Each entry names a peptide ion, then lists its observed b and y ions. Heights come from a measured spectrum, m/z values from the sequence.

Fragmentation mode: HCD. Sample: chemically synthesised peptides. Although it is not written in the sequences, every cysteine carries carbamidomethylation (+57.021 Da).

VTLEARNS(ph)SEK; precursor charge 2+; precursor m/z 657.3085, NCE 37
147.113 80 y(1)
201.123 100 b(2)
276.155 16 y(2)
670.388 18 b(6)
784.431 48 b(7)

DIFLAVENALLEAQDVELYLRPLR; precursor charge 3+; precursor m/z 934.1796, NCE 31
175.119 15 y(1)
229.118 57 b(2)
376.187 68 b(3)
385.256 12 y(3)
489.271 20 b(4)
560.308 20 b(5)
579.853 16 y(9)^2
637.367 4 y(10)^2
701.396 4 y(11)^2
736.915 19 y(12)^2
801.436 19 y(13)^2
857.978 20 y(14)^2
914.520 29 y(15)^2
930.588 5 y(7)
950.039 20 y(16)^2
1007.060 36 y(17)^2
1071.581 72 y(18)^2
1086.583 3 b(10)
1121.115 87 y(19)^2
1156.634 100 y(20)^2
1158.699 15 y(9)
1213.176 28 y(21)^2
1286.710 16 y(22)^2

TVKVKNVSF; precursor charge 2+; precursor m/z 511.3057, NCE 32
166.086 50 y(1)
201.123 42 b(2)
253.118 55 y(2)
329.218 6 b(3)
335.716 5 b(6)^2
385.250 6 b(7)^2
411.248 59 y(7)^2
428.287 19 b(4)
428.766 15 b(8)^2
460.782 9 y(8)^2
466.230 3 y(4)
556.382 4 b(5)
594.325 29 y(5)
670.425 8 b(6)
693.393 40 y(6)
769.493 14 b(7)
821.488 100 y(7)
856.525 10 b(8)
920.556 3 y(8)